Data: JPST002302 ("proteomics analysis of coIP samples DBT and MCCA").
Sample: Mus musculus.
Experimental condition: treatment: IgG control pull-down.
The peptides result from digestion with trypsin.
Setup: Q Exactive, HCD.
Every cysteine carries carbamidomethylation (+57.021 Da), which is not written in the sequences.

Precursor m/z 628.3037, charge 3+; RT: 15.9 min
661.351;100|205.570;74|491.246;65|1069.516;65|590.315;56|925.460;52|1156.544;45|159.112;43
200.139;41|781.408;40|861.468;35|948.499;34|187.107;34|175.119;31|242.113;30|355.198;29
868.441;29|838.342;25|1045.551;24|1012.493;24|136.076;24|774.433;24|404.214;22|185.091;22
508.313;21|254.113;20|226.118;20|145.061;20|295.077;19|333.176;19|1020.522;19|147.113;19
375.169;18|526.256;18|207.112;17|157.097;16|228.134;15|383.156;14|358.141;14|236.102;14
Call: NIM(ox)M(ox)TQSPSSLAVSAGEK, firm, 99%
Formula: C76H131N21O30S2
Theoretical neutral mass: 1881.8812 Da
Share of listed intensity explained: 52%
Cleavages seen: 12 of 17
Protein: Immunoglobulin kappa chain variable 8-27 (Igkv8-27, A0A0G2JF28)
Residues: 21-38
Taxon: Mus musculus
Residues whose order the peaks leave open: N1-I2, M4-S7, G16-E17
Peak identities:
- 147.113: y1
- 157.097: internal SP-CO
- 159.112: internal VS-CO
- 185.091: internal SP
- 187.107: internal VS
- 200.139: a2
- 228.134: b2
- 295.077: internal M(ox)M(ox)
- 333.176: y3
- 358.141: b3-NH3
- 375.169: b3
- 404.214: y4
- 491.246: y5
- 590.315: y6
- 661.351: y7
- 774.433: y8
- 838.342: b7
- 861.468: y9
- 948.499: y10
- 1045.551: y11